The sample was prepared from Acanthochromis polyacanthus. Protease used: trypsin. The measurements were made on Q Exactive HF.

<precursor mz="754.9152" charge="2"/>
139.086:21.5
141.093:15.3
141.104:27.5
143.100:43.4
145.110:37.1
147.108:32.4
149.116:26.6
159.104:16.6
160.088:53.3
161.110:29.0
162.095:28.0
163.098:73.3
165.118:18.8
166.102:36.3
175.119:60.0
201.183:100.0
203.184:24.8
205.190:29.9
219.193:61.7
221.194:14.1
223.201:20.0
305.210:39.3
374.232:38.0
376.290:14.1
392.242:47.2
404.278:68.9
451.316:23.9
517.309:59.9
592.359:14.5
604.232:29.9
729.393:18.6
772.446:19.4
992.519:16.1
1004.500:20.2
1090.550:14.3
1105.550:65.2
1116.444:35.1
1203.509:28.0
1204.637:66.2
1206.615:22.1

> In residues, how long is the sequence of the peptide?
Residue count: 11.

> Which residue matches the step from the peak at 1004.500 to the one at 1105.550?
They sit 101.050 apart, and that matches threonine (T) (residue mass 101.048).

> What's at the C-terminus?
That is arginine (R).

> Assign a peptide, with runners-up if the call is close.
(+304.21)-VTSSTPDITQR
Conf.: 99%

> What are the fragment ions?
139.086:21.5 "?"
141.093:15.3 "?"
141.104:27.5 "?"
143.100:43.4 "?"
145.110:37.1 "?"
147.108:32.4 "?"
149.116:26.6 "?"
159.104:16.6 "?"
160.088:53.3 "?"
161.110:29.0 "?"
162.095:28.0 "?"
163.098:73.3 "?"
165.118:18.8 "?"
166.102:36.3 "?"
175.119:60.0 "y1"
201.183:100.0 "?"
203.184:24.8 "?"
205.190:29.9 "?"
219.193:61.7 "?"
221.194:14.1 "?"
223.201:20.0 "?"
305.210:39.3 "intact tag"
374.232:38.0 "?"
376.290:14.1 "a1"
392.242:47.2 "?"
404.278:68.9 "b1"
451.316:23.9 "?"
517.309:59.9 "y4"
592.359:14.5 "b3"
604.232:29.9 "?"
729.393:18.6 "y6"
772.446:19.4 "?"
992.519:16.1 "b7"
1004.500:20.2 "y9"
1090.550:14.3 "?"
1105.550:65.2 "y10"
1116.444:35.1 "?"
1203.509:28.0 "?"
1204.637:66.2 "?"
1206.615:22.1 "?"

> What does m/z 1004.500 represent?
m/z 1004.500 is y9: the last 9 residues (SSTPDITQR), charge 1+.